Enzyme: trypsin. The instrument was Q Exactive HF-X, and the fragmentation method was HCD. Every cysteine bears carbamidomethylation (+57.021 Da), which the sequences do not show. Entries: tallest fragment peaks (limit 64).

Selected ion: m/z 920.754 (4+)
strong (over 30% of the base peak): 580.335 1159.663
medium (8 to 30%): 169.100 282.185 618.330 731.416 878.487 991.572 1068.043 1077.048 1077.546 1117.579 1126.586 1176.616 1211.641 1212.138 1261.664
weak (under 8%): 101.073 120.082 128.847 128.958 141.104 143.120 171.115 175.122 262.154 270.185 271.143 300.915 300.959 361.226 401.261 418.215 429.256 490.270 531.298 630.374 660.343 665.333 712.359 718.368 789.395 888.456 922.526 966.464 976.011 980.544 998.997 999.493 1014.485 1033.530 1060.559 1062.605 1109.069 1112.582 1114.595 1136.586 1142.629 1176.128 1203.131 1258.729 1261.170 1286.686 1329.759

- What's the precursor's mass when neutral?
  Taking the proton mass 1.00728 off the m/z and then multiplying by 4 gives 3678.987 Da.

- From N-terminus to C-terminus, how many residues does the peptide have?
  Peptide length = 34 residues.

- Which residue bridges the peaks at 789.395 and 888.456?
  gap=99.061; residue=valine (V); residue mass=99.068

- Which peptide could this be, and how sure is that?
  AAQFIEEVKGNVPSHTEIDSVVAVPALFLQEVSR 0.99

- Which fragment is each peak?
  175.122 y1, 262.154 y2, 361.226 y3, 490.270 y4, 618.330 y5, 731.416 y6, 878.487 y7, 991.572 y8, 1062.605 y9, 1159.663 y10, 580.335 y10++, 1258.729 y11, 1329.759 y12, 271.143 b3, 418.215 b4, 531.298 b5, 660.343 b6, 789.395 b7, 888.456 b8, 1286.686 b12, 976.011 b18++, 1033.530 b19++, 1077.048 b20++, 718.368 b20+++, 1126.586 b21++, 1176.128 b22++, 1211.641 b23++, 1261.170 b24++, 1142.629 y10-NH3, 1068.043 b20-H2O++, 1117.579 b21-H2O++, 1203.131 b23-NH3++, 141.104 int PA-CO, 143.120 int VA-CO, 169.100 int PA, 171.115 int VA, 270.185 int VVA, 282.185 int PAL, 429.256 int PALF, 665.333 int PSHTEI, 101.073 imm Q, 120.082 imm F, 1077.546 b20++ 13C, 1212.138 b23++ 13C, 1261.664 b24++ 13C